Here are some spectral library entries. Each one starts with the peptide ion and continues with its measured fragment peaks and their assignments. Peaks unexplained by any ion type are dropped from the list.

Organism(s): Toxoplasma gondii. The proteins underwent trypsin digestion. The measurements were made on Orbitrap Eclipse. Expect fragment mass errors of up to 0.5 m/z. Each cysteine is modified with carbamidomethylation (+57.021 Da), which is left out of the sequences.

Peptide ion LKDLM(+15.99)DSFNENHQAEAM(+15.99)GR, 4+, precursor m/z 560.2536
  x = 110.08, intensity = 12, ann = imm(H)
  x = 120.10, intensity = 78, ann = imm(F)
  x = 175.14, intensity = 10, ann = y1
  x = 232.12, intensity = 9, ann = y2
  x = 357.36, intensity = 11, ann = b3
  x = 450.23, intensity = 27, ann = y4
  x = 470.42, intensity = 11, ann = b4
  x = 515.41, intensity = 42, ann = y9++
  x = 596.55, intensity = 32, ann = b10-H2O++
  x = 605.07, intensity = 38, ann = b10++
  x = 636.96, intensity = 100, ann = y11++
  x = 650.35, intensity = 32, ann = y6
  x = 710.67, intensity = 44, ann = y12++
  x = 714.38, intensity = 20, ann = b6-H2O
  x = 715.47, intensity = 12, ann = b6-H2O isotope
  x = 778.45, intensity = 30, ann = y7
  x = 779.45, intensity = 18, ann = y7 isotope
  x = 811.70, intensity = 10, ann = y14++
  x = 819.48, intensity = 22, ann = b7
Estimated probability: 99%